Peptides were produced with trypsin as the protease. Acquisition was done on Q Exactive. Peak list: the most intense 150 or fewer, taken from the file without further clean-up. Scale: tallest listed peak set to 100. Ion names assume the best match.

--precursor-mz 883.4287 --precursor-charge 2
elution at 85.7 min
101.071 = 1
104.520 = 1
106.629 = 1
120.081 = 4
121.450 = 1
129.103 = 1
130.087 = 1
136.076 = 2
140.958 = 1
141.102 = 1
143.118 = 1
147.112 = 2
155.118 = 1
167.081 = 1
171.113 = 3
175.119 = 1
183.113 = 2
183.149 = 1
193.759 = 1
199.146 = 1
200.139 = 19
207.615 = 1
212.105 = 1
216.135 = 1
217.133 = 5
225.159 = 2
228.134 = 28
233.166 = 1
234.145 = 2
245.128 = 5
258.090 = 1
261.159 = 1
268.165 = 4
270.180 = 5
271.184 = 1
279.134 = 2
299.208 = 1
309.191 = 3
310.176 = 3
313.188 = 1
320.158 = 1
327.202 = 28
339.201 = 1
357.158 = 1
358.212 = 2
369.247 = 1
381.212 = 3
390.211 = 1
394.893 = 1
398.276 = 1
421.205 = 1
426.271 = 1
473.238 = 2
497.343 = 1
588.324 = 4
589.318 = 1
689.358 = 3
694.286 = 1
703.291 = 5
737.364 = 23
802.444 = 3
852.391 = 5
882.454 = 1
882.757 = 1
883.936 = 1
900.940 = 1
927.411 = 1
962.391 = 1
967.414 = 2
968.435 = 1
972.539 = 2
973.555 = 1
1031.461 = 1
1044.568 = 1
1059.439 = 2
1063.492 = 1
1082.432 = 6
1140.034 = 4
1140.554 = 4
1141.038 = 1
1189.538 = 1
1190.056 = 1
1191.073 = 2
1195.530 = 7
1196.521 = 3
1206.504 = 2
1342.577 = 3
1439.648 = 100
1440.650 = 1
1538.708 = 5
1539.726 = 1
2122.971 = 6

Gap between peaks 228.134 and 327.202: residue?
The gap comes to 99.068. The residue that fits is valine (V), residue mass 99.068.

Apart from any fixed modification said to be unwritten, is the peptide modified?
Yes. The peptide carries the following: carbamidomethylation on C11.

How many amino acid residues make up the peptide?
15 residues.

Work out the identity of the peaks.
147.11 y1, 234.15 y2, 381.21 y3, 737.36 y6, 852.39 y7, 967.41 y8, 1082.43 y9, 1195.53 y10, 1439.65 y12, 1538.71 y13, 228.13 b2, 327.20 b3, 129.10 y1-18, 130.09 y1-17, 216.14 y2-18, 309.19 b3-18, 310.18 b3-17, 200.14 a2, 299.21 a3, 217.13 internal PF-28, 233.17 internal FL-28, 245.13 internal PF, 258.09 internal PC(+57.02), 261.16 internal FL, 357.16 internal PC(+57.02)V, 358.21 internal PFL, 473.24 internal PFLD, 703.29 internal PFLDDD, 120.08 immonium F, 1440.65 y12 13C

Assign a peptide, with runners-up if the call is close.
  NLVPFLDDDPC(+57.02)VFSK: confident
Looks chimeric with: GLVVGVYADEEDKNDAGILTPTGWK [z=3] - 171.11 b2, 270.18 b3, 369.25 b4, 390.21 y3, 426.27 b5, 689.36 y6, 802.44 y7